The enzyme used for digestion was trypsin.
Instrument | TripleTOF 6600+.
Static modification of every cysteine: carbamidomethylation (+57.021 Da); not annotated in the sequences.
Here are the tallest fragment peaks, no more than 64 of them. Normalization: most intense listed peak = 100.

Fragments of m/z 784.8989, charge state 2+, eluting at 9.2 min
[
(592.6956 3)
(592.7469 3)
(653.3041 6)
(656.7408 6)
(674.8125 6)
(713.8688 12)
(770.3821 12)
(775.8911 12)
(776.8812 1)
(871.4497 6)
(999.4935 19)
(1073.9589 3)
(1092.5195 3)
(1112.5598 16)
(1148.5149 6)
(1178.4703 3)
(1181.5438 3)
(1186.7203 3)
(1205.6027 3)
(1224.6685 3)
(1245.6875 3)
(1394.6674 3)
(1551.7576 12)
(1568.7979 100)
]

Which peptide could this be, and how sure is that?
AAWQIQTHNDTKR, secure

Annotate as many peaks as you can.
713.8688 [y11²⁺], 770.3821 [y6], 775.8911 [precursor-H2O²⁺], 871.4497 [y7], 999.4935 [y8], 1112.5598 [y9], 1148.5149 [b10-NH3], 1394.6674 [b12]

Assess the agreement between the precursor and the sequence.
The calculated m/z is 784.9000, so the error is -1.5 ppm.